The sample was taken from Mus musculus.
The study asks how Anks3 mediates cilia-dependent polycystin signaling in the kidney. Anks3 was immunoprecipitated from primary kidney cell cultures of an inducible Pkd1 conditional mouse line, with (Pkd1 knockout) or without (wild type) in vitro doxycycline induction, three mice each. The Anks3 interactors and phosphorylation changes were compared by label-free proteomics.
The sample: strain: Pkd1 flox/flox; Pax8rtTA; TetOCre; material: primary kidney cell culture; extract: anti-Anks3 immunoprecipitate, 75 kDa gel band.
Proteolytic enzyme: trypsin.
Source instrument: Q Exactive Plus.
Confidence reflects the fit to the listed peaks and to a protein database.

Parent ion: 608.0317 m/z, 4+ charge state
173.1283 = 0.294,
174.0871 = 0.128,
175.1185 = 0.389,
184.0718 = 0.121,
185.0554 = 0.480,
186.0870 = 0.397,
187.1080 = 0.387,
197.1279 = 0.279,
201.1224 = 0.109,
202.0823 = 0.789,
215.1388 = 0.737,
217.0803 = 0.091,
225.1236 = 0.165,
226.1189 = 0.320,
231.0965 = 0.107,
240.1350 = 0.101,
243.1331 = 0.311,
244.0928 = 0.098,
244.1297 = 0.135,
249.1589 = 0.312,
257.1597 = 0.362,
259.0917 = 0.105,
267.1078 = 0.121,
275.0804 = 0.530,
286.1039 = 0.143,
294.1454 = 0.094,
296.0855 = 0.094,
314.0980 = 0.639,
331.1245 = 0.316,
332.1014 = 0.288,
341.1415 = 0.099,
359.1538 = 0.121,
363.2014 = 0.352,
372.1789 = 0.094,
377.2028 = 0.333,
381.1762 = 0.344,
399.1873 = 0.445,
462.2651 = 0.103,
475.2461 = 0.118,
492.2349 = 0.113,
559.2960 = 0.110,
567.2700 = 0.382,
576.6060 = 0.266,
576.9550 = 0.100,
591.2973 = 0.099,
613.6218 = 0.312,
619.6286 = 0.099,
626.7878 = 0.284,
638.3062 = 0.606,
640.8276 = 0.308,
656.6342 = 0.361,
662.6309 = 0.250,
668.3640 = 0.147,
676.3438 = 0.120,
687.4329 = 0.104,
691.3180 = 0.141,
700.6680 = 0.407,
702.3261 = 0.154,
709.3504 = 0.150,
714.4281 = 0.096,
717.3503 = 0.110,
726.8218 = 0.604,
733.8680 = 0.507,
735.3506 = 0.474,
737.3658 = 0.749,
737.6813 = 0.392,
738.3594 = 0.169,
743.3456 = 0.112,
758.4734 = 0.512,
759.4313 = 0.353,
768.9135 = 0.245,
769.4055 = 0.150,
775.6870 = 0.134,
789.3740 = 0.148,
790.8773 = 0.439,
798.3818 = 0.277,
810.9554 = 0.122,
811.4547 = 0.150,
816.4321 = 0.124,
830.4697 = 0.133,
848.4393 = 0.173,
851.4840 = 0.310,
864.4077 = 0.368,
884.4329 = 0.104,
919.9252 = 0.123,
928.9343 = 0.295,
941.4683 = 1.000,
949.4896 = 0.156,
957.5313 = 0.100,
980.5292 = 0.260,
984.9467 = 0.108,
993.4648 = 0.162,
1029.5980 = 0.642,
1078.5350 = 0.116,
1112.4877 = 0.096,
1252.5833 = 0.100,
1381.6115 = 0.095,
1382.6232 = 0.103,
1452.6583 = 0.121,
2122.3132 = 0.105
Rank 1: SNELEEFKAEC[Propionamide]ETLKDDTEK
ID confidence: very likely
Chemical formula: C101H161N25O42S; Calculated mass: 2428.0952 Da; Mass error: +1.0 ppm; Bonds covered: 15 of 19; Protein match: Band 4.1-like protein 5 (Epb41l5, Q8BGS1); Precursor neutral mass: 2428.098 Da
Fragment annotation:
174.0871,a2+
184.0718,b2-H2O+
185.0554,b2-NH3+
202.0823,b2+
314.0980,b3-NH3+
331.1245,b3+
359.1538,KDD internal
372.1789,ELE internal
377.2028,y3+
475.2461,y8++
492.2349,y4+
576.6060,y14+++
619.6286,y15+++
626.7878,y10++
662.6309,y16+++
691.3180,y11++
717.3503,y6-H2O+
726.8218,y12++
735.3506,y6+
743.3456,y18+++
790.8773,y13++
848.4393,y7+
864.4077,y14++
919.9252,y15-H2O++
928.9343,y15++
949.4896,y8+
984.9467,y16-NH3++
993.4648,y16++
1078.5350,y9+
1252.5833,y10+
1381.6115,y11+
1382.6232,y11+ isotope
1452.6583,y12+